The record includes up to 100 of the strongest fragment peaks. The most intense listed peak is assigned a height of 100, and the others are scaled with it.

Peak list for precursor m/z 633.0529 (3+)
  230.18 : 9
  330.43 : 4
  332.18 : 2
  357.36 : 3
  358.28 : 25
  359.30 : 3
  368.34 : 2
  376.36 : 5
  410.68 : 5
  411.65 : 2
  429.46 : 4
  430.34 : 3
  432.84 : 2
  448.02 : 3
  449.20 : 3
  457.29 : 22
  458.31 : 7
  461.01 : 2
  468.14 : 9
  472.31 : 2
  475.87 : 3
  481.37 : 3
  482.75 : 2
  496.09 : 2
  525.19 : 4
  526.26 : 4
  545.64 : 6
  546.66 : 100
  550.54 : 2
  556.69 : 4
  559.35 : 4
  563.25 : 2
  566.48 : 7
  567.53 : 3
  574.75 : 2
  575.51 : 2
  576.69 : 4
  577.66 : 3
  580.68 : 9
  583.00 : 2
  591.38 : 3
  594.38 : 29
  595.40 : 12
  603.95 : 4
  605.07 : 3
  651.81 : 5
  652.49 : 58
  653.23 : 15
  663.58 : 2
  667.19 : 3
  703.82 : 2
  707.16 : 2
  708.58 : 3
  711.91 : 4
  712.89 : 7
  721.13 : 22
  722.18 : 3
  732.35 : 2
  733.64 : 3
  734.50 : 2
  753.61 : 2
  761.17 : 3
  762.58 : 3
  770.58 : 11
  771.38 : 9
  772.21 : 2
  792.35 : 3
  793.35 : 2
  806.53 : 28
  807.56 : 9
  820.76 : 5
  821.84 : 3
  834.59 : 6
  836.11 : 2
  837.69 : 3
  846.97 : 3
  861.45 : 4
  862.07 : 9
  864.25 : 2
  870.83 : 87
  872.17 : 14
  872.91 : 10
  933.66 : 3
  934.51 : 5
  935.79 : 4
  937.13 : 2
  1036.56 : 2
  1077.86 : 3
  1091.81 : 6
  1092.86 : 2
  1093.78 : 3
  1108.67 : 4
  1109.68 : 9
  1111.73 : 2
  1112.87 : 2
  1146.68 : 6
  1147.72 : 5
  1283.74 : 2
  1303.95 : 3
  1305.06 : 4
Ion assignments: {"y1 +K[+229.1629]": 376.36, "y2 +K[+229.1629]": 733.64, "y4 +IS": 933.66, "y6 +TG": 1091.81, "y6(2+)": 546.66, "y7(2+) +D": 603.95, "y8 +P": 1303.95, "y8(2+)": 652.49, "y9(2+) +H": 721.13, "y10(2+) +V": 770.58, "b1 +[+229.1629]-Q": 358.28, "b2 +V": 457.29, "b3 +H": 594.38, "b5 +PD": 806.53, "a3": 566.48, "b2 M+1": 458.31, "b3 M+1": 595.40, "y2 M+1": 734.50, "b5 M+1": 807.56, "y6 M+1": 1092.86}
Sequence: [+229.1629]-QVHPDTGISK[+229.1629]K[+229.1629] - confident, 99%
Mods: a TMT 6/10/11-plex tag on the N-terminus, a TMT 6/10/11-plex tag on K10 and a TMT 6/10/11-plex tag on K11; Chemical formula: C76[13C]12H148N19[15N]3O23; Precursor error: -1.7 ppm; Cleavages seen: 8 of 10; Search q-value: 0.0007; Observed mass: 1896.137 Da; Stretches of unproven order: T6-G7, I8-S9

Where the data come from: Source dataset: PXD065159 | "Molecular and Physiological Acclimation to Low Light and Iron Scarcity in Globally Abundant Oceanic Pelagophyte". The biological material was derived from Pelagomonas calceolata. Sample details: strain: CCMP1756; material: cells; medium: Aquil synthetic seawater; mixed conditions: iron replete, deplete and resupply at high and low light, day and night, plus pooled reference; fraction: 3. The peptides come from proteins digested with trypsin. Spectra from LTQ Orbitrap Velos, fragmentation method CID. Fragment masses are of low resolution, good to about 0.5 m/z.